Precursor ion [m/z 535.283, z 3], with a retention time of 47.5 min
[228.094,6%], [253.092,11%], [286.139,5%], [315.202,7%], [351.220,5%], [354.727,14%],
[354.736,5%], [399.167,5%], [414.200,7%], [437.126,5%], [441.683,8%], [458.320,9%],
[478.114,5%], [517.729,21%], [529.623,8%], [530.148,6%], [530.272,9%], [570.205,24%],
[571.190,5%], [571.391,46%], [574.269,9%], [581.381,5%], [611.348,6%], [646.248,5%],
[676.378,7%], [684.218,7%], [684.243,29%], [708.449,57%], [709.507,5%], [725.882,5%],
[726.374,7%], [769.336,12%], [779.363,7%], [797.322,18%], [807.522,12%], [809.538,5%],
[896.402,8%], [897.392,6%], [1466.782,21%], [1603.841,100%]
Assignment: HDMADNIVHLVLAR (confidence 99%)
PTMs: none
Elemental formula: C69H114N22O20S
Bond coverage: 7 of 13
From protein: 3-methylmercaptopropionyl-CoA dehydrogenase (CCNA_00078, A0A0H3C3Q3)
Neutral mass: 1602.827 Da
Peptide ends: one end was not made by the enzyme
Peak labels: b2+ at 253.092; y6++ at 354.727; b7++ at 399.167; int(ADNI) at 414.200; b5+ at 570.205; y5+ at 571.391; y12++ at 676.378; b6+ at 684.243; y6+ at 708.449; b7+ at 797.322; y7+ at 807.522; b8+ at 896.402; y13+ at 1466.782; precursor+ at 1603.841

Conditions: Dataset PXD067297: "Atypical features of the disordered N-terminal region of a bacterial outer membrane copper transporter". Sample organism: Caulobacter vibrioides NA1000. Experimental condition: strain: NA1000; medium: PYE. Proteins were proteolysed with trypsin. Spectrometer: timsTOF Pro.